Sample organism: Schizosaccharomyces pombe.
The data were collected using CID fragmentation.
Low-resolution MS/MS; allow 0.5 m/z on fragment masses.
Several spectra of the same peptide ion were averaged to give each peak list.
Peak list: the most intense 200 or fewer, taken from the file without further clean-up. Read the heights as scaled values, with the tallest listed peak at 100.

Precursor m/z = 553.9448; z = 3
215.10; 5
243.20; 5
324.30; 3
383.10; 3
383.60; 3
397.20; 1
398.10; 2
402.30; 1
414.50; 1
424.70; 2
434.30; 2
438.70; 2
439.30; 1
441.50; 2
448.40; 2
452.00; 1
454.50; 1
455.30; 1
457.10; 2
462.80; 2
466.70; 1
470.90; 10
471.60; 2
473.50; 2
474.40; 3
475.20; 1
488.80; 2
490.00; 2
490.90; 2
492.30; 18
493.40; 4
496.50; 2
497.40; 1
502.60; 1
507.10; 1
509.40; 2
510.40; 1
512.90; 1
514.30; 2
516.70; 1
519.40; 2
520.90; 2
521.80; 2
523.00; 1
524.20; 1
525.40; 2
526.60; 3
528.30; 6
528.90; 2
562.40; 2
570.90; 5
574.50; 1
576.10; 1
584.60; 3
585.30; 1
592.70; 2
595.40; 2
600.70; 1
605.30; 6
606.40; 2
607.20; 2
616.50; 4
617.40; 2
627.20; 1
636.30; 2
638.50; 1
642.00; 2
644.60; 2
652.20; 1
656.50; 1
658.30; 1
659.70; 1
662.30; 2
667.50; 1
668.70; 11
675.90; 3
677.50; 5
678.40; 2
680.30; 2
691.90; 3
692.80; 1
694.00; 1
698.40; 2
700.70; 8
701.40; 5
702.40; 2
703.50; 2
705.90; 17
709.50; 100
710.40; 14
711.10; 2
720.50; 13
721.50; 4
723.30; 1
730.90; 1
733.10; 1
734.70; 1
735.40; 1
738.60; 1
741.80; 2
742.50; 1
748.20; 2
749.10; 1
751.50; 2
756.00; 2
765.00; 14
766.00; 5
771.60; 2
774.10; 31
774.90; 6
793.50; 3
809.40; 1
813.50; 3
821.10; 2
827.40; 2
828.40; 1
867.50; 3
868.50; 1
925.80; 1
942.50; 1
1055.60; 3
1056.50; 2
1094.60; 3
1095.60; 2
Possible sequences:
#1 IEWHNLM(ox)DLPTFK (confidence 99%)
PTMs: oxidation on M7
Chemical formula: C77H114N18O21S
Calculated monoisotopic mass: 1658.8127 Da
Protein match: mRNA decapping complex subunit 2 (dcp2, O13828)
Location: 196-208
Peak annotations: y11++ at 709.50, y12++ at 774.10, y4 at 492.30, y12-H2O++ at 765.00, y6 at 720.50, b7++ at 470.90, b8++ at 528.30, b2 at 243.20, y4 13C at 493.40, y6 13C at 721.50, y10++ at 616.50, b8 at 1055.60, y4-H2O at 474.40, y7 at 867.50, b6 at 793.50, y9 at 1094.60, y8++ at 490.90, b5 at 680.30, b8 13C at 1056.50, y9 13C at 1095.60, y7 13C at 868.50, y4-H2O 13C at 475.20